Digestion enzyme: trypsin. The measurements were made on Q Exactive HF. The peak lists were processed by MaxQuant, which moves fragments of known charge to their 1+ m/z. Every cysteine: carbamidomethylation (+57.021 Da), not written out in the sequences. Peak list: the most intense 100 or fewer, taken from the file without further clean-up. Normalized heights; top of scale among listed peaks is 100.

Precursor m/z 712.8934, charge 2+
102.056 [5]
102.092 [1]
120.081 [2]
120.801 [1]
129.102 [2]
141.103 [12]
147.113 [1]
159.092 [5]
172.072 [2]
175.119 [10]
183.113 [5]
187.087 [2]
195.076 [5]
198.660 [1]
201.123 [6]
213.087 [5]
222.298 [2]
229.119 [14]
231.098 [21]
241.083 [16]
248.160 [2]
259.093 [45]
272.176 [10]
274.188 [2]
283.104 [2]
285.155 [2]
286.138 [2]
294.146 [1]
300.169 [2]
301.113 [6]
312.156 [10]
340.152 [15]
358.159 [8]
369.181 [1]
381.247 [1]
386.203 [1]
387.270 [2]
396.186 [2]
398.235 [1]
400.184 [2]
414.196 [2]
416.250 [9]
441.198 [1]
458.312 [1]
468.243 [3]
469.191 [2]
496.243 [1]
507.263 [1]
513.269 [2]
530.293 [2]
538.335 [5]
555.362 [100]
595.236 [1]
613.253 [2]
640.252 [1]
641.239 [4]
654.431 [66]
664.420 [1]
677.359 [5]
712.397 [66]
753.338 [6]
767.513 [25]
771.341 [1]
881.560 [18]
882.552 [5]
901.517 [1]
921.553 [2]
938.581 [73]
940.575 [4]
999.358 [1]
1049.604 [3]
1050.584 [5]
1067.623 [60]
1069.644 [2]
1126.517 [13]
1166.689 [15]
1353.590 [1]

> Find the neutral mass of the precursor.
Evaluating 2 × (m/z − 1.00728) gives 1423.772 Da.

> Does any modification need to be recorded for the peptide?
No.

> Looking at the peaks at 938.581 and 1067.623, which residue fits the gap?
A gap of 129.042 fits glutamate (E), residue mass 129.043.

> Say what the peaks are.
175.119	y1
274.188	y2
387.270	y3
458.312	y4
555.362	y5
654.431	y6
767.513	y7
881.560	y8
938.581	y9
1067.623	y10
1166.689	y11
259.093	b2
358.159	b3
538.335	y5-NH3
921.553	y9-NH3
1049.604	y10-H2O
241.083	b2-H2O
340.152	b3-H2O
469.191	b4-H2O
640.252	b6-H2O
641.239	b6-NH3
753.338	b7-H2O
102.056	a1
231.098	a2
172.072	int. GN
201.123	int. EV-CO
229.119	int. EV
283.104	int. EGN-H2O
285.155	int. GNI
286.138	int. VEG
301.113	int. EGN
381.247	int. IVPA
400.184	int. VEGN
414.196	int. EGNI

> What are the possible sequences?
EEVEGNIVPALVR (prob. 99%)